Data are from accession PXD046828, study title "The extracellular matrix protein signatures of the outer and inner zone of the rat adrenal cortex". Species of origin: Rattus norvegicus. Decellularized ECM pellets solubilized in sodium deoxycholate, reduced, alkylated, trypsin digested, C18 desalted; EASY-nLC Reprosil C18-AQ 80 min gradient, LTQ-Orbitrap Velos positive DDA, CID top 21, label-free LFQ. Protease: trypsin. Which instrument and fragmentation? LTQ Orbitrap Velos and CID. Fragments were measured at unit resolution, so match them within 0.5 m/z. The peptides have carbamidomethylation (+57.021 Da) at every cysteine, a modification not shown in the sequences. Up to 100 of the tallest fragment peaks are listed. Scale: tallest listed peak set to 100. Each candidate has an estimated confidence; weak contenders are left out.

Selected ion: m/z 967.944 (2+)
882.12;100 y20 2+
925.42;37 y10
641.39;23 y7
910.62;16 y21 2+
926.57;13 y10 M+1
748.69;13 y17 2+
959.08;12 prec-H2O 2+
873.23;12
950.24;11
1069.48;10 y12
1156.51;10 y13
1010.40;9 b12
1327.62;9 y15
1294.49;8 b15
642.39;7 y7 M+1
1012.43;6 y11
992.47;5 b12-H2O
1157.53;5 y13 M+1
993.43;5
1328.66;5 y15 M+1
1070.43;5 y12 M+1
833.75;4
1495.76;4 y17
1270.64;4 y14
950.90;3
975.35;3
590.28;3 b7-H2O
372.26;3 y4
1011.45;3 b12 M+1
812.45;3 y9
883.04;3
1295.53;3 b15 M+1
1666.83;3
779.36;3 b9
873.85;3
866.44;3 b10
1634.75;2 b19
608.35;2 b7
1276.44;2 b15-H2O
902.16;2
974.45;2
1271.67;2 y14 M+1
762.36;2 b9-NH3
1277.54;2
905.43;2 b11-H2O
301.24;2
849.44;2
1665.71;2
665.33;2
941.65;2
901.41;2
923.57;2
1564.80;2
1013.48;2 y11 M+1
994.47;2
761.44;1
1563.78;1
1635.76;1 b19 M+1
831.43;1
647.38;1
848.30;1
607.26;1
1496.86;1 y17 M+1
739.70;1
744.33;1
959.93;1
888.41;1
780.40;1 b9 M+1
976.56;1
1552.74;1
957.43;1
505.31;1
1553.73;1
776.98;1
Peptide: DGPP[+15.9949]GPAGNSGSP[+15.9949]GNP[+15.9949]GVAGPK, fair, 75%
Measured neutral mass: 1933.873 Da